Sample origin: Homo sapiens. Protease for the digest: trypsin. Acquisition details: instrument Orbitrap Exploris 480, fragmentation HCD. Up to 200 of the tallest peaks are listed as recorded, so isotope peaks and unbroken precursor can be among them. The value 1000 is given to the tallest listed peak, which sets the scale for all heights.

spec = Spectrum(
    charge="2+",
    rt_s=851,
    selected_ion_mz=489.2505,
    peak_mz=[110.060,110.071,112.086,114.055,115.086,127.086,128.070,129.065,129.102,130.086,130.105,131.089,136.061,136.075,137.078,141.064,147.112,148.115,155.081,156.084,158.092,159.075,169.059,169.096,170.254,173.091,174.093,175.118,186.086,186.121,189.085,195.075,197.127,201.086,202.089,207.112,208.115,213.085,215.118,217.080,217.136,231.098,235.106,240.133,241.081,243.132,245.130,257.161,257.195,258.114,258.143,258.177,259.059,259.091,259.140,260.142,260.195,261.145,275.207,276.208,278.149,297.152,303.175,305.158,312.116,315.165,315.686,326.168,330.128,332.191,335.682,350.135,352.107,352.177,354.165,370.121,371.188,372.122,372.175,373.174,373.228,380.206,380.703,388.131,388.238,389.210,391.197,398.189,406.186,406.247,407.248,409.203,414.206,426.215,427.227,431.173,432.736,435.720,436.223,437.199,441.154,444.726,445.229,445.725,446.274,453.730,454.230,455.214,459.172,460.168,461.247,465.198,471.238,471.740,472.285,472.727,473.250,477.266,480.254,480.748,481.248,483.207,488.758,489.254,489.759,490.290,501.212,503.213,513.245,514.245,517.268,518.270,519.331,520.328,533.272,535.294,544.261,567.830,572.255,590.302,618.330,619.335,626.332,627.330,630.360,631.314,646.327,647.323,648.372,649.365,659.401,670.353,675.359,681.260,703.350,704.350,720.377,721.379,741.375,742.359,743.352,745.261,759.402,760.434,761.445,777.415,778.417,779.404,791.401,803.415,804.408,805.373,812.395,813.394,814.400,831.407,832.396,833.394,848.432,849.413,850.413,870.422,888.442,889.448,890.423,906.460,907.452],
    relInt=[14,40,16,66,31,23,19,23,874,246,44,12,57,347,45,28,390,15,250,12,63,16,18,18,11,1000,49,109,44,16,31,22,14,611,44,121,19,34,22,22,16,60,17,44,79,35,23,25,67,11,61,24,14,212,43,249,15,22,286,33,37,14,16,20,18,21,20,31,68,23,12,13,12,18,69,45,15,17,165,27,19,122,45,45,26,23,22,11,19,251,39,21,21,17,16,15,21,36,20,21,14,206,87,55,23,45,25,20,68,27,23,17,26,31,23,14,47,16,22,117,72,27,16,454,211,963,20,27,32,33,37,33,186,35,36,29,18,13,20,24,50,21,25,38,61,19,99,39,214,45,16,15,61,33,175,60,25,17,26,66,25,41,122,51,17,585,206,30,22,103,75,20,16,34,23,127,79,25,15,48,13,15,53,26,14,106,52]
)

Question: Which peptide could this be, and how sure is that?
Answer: AEEEIMKK
Assignment confidence: very high

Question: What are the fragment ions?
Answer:
- a2, 173.091
- y1-H2O, 129.102
- b2, 201.086
- y6, 777.415
- precursor++, 489.254
- y1, 147.112
- y2, 275.207
- y3, 406.247
- int MK, 260.142
- y1-NH3, 130.086
- y5, 648.372
- int EE, 259.091
- precursor++ isotope, 489.759
- y6 isotope, 778.417
- y7-H2O++, 444.726
- y4, 519.331
- int EEI, 372.175
- y6-H2O, 759.402
- y6-H2O++, 380.206
- y7, 906.460
- y7-H2O++ isotope, 445.229
- int EE-H2O, 241.081
- int EEI-H2O, 354.165
- b3, 330.128
- b4, 459.172
- y2-H2O, 257.195
- y5-H2O, 630.360
- int EE-CO, 231.098
- y7-H2O, 888.442
- a2 isotope, 174.093
- y6-H2O++ isotope, 380.703
- int EEE, 388.131
- int EEE-H2O, 370.121
- y7++, 453.730
- y1-H2O isotope, 130.105
- b2 isotope, 202.089
- y3 isotope, 407.248
- int EI, 243.132
- y2 isotope, 276.208
- int EEIM, 503.213
- y3-H2O, 388.238
- y7-H2O isotope, 889.448
- y7++ isotope, 454.230
- y2-NH3, 258.177
- y6++, 389.210
- int IM, 245.130
- int MK isotope, 261.145
- b5, 572.255
- y5-H2O++, 315.686
- int IMK, 373.228
- a5, 544.261
- b3-H2O, 312.116
- int IM-CO, 217.136
- a4, 431.173
- y1 isotope, 148.115
- y1-NH3 isotope, 131.089